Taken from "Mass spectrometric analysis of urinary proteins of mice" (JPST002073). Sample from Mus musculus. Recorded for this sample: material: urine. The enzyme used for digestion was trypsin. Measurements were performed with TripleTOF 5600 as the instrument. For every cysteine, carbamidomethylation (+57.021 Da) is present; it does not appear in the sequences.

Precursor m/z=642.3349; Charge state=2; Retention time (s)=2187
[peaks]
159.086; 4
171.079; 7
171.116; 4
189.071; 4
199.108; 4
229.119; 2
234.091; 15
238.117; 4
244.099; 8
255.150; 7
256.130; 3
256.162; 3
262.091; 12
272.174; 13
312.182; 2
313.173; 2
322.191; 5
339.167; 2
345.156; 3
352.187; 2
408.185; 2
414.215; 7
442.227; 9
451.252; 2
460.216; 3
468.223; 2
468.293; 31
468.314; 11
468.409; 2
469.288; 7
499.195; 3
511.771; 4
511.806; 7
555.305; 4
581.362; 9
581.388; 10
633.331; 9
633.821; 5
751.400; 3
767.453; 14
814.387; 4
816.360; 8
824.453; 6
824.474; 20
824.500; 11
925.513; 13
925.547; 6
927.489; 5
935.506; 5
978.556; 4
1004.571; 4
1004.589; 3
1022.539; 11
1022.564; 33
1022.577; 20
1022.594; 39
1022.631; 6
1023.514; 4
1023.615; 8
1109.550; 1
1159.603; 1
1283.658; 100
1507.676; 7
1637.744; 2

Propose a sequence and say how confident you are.
#1 CTPTGWIPVPR (prob. 99%)

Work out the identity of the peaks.
234.091 (a2); 238.117 (internal-PTG-H2O); 256.130 (internal-PTG); 262.091 (b2); 272.174 (y2); 345.156 (internal-TGW); 468.293 (y4); 499.195 (b5-H2O); 581.388 (y5); 633.331 (precursor-H2O²⁺); 633.821 (precursor-NH3²⁺); 767.453 (y6); 816.360 (b7); 824.474 (y7); 925.513 (y8); 1004.571 (y9-H2O); 1022.577 (y9); 1109.550 (b10); 1283.658 (precursor)